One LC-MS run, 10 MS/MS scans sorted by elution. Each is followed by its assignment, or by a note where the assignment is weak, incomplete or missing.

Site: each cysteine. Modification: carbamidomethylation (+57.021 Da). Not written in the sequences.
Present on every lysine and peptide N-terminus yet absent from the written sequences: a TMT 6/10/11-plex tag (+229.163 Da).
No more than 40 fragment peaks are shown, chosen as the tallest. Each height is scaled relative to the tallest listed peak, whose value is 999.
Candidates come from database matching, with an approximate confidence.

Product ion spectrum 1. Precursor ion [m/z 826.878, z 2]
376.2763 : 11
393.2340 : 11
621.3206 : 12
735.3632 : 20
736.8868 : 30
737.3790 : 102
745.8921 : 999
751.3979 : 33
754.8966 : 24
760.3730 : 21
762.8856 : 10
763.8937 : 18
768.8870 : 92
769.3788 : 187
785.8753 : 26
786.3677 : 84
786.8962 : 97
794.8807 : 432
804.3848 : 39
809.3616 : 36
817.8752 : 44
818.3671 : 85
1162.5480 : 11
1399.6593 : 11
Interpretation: YNNNS[Phospho]NNM[Oxidation]K
Estimated confidence: 90%
Theoretical neutral mass: 1651.7431 Da
Matched peaks: 376.28 (y1); 751.40 (y4); 393.23 (b1); 621.32 (b3); 735.36 (b4); 1162.55 (y8-H3PO4); 804.38 (b5-H3PO4); 794.88 (precursor-CH4SO²⁺); 817.88 (precursor-H2O²⁺); 818.37 (precursor-NH3²⁺)

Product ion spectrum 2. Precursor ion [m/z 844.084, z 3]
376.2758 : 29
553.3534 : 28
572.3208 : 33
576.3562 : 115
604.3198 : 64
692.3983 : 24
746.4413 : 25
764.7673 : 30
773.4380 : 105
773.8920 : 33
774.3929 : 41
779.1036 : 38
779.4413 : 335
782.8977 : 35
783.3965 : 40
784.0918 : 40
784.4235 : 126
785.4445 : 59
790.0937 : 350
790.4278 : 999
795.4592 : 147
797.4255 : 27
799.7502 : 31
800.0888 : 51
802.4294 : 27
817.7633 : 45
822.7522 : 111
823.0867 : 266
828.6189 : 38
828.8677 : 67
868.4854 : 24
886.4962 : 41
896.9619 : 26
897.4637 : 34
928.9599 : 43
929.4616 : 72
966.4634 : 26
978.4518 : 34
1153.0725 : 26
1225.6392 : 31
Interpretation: GRLS[Phospho]QDEIDRM[Oxidation]VNDAEK
Estimated confidence: 90%
Theoretical neutral mass: 2529.2300 Da
Matched peaks: 376.28 (y1); 576.36 (y3); 604.32 (y8²⁺); 782.90 (y11²⁺); 966.46 (b6); 572.32 (y8-CH4SO²⁺); 773.89 (y11-H2O²⁺); 868.49 (b6-H3PO4); 1225.64 (b9-H3PO4); 928.96 (b14-H3PO4²⁺); 822.75 (precursor-CH4SO³⁺); 774.39 (y11-H2O²⁺ isotope); 783.40 (y11²⁺ isotope); 823.09 (precursor-CH4SO³⁺ isotope); 929.46 (b14-H3PO4²⁺ isotope)

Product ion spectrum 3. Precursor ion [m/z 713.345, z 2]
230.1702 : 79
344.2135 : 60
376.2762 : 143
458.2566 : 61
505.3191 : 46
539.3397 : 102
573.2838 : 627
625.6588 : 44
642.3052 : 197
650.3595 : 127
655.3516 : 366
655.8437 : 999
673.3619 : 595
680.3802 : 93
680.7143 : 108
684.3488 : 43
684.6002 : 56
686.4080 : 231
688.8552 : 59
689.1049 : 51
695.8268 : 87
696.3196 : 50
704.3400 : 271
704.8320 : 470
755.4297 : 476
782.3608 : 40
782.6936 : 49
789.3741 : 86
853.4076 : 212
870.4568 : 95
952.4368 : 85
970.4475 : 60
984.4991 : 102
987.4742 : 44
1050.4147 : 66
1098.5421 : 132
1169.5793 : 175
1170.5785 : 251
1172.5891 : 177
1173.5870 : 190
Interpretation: NNDS[Phospho]FYK
Estimated confidence: 98%
Theoretical neutral mass: 1424.6743 Da
Matched peaks: 376.28 (y1); 539.34 (y2); 686.41 (y3); 853.41 (y4); 344.21 (b1); 458.26 (b2); 573.28 (b3); 1050.41 (b6); 755.43 (y4-H3PO4); 870.46 (y5-H3PO4); 984.50 (y6-H3PO4); 642.31 (b4-H3PO4); 789.37 (b5-H3PO4); 952.44 (b6-H3PO4); 704.34 (precursor-H2O²⁺); 704.83 (precursor-NH3²⁺); 230.17 (whole tag)

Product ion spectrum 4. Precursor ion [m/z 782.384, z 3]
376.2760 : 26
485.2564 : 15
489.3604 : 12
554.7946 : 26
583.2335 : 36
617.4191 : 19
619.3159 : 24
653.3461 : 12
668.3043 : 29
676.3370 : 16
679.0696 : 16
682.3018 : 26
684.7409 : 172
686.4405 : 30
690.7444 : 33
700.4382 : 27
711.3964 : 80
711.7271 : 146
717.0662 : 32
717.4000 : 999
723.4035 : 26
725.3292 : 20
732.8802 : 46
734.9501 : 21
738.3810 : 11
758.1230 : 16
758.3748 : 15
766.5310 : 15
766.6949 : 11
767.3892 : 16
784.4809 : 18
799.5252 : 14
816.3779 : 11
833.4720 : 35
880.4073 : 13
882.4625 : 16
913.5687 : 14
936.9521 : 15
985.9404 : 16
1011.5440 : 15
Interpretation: not identified

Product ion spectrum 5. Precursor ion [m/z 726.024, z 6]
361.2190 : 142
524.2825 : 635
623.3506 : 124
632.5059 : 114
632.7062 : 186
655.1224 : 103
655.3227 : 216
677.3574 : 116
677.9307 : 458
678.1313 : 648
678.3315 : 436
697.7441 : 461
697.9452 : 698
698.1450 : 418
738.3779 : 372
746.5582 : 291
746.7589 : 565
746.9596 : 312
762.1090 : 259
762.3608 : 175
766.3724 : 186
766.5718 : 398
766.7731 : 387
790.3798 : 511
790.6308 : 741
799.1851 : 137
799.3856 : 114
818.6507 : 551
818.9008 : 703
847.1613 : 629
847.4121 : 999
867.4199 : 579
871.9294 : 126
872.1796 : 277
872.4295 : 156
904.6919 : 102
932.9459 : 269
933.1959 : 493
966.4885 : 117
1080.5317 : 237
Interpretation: KS[Phospho]DEEDNESVKHENHVNDGNLLNVEDVYSVR
Estimated confidence: 40%
Competing matches: KSDEEDNES[Phospho]VKHENHVNDGNLLNVEDVYSVR (confidence 20%)
Matched peaks, taking the likeliest candidate: 361.22 (y3); 524.28 (y4); 623.35 (y5); 738.38 (y6); 867.42 (y7); 966.49 (y8); 1080.53 (y9)

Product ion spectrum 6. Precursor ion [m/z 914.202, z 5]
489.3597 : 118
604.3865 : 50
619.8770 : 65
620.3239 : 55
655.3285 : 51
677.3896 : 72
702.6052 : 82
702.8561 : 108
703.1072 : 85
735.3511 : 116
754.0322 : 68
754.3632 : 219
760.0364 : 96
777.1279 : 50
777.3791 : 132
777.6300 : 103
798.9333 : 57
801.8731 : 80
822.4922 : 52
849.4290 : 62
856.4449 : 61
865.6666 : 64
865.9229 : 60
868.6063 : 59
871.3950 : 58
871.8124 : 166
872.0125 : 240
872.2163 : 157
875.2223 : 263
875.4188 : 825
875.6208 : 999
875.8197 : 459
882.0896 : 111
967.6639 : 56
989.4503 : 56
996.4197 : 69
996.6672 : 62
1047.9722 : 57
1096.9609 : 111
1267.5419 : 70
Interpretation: unassigned

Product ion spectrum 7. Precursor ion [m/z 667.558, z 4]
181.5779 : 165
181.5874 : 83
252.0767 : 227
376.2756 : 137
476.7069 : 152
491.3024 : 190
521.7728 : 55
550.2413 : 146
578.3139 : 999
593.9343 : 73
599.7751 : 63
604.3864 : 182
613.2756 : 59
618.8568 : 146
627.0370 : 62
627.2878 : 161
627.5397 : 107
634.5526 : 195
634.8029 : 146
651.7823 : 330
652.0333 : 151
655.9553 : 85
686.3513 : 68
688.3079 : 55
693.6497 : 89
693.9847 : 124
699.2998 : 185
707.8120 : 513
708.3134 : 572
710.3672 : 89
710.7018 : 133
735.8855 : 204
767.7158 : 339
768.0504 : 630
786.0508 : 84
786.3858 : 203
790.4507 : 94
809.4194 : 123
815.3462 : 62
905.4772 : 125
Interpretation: unassigned

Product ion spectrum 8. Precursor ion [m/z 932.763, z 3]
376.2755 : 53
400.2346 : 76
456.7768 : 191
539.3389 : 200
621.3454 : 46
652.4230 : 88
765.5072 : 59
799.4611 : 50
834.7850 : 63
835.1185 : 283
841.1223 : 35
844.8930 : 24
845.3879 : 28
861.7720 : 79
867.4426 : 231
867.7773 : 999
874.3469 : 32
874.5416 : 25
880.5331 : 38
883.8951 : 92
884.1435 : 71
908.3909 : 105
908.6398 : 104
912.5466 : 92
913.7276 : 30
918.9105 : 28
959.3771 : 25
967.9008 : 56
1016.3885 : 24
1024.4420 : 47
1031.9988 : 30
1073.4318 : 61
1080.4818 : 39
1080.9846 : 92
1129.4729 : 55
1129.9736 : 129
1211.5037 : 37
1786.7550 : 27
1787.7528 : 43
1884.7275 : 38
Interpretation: no peptide assigned

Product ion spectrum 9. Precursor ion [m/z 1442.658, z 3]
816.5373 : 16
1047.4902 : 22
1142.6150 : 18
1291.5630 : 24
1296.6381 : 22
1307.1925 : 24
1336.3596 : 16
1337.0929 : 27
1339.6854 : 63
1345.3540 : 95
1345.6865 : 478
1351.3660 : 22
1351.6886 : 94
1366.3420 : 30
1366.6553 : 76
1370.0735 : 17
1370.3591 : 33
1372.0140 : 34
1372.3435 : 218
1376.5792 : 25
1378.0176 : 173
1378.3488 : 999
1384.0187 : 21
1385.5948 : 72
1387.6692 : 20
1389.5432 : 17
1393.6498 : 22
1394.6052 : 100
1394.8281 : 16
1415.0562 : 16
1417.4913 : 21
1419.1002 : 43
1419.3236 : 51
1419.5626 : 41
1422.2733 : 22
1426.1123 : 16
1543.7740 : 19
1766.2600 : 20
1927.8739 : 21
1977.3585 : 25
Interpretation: no peptide assigned

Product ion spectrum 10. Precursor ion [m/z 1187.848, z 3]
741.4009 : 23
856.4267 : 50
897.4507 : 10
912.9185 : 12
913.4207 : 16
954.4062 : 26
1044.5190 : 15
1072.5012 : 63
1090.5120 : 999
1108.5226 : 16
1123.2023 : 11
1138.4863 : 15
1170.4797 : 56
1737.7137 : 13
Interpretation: YVNGS[Phospho]NGLENS[Phospho]NVFENFNEFDYNEK
Estimated confidence: 55%
Matched peaks: 897.45 (y5); 1044.52 (y6); 912.92 (y12²⁺); 1737.71 (b13); 913.42 (y12²⁺ isotope)

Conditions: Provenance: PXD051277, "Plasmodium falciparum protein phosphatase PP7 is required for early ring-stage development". Source organism: Plasmodium falciparum 3D7. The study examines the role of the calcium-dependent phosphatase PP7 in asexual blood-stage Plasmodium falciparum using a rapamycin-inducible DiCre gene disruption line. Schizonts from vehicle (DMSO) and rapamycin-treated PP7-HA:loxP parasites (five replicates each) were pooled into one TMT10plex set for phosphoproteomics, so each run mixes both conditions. Saponin-lysed schizont pellets, urea lysis, LysC/trypsin digestion, TMT10plex labelling and pooling, SMOAC (TiO2 then Fe-NTA) phosphopeptide enrichment, basic reversed-phase fractionation; Orbitrap Eclipse with HCD MS2 or SPS-MS3 acquisition. Sample details: strain: 3D7 DiCre PP7-HA:loxP; material: schizonts (saponin-lysed parasite pellet); medium: RPMI 1640 with Albumax II in human erythrocytes; extract: SMOAC phosphopeptide enrichment, basic reversed-phase fractionation; tmt channels: vehicle (DMSO) vs rapamycin-induced PP7 disruption, 5 each; fraction: fraction 4. Proteolysis was carried out with trypsin. Recorded with CID fragmentation (instrument: Orbitrap Eclipse).